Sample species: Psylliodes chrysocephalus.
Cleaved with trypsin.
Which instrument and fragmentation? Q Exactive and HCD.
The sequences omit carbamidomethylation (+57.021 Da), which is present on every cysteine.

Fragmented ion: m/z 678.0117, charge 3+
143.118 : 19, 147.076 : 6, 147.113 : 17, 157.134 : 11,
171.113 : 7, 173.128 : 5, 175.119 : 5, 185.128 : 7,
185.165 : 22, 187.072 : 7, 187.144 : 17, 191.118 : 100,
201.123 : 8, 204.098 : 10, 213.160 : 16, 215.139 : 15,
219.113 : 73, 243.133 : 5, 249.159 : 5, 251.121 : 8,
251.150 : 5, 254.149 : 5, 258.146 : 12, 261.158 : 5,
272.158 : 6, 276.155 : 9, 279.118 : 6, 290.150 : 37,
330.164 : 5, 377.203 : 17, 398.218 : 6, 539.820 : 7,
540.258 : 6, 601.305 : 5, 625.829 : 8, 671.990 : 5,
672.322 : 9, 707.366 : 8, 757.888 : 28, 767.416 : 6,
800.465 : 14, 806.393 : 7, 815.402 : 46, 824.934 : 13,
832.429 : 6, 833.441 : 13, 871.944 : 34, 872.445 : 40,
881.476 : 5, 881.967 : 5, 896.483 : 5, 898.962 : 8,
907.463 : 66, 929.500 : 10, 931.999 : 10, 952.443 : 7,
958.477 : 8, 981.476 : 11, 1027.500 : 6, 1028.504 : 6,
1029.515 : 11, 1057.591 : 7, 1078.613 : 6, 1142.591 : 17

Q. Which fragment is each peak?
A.
147.113: y1
157.134: internal AL-28
185.128: internal AL
191.118: a2
219.113: b2
258.146: y2-18
276.155: y2
290.150: b3
330.164: internal LDT
377.203: y3
601.305: b6-18
625.829: y10^2+
707.366: y11^2+
757.888: y12^2+
806.393: y13-18^2+
815.402: y13^2+
871.944: y14^2+
872.445: y14^2+ isotope
907.463: y15^2+
981.476: y8

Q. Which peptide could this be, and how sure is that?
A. {"AFALDTYLRPACLYTEK": 0.99}

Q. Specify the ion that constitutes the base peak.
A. Ion: a2. m/z: 191.118. Corresponds to the first 2 residues (AF), charge 1+, minus CO.

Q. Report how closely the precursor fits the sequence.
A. Taking 678.0118 as the calculated m/z, the error equals -0.1 ppm.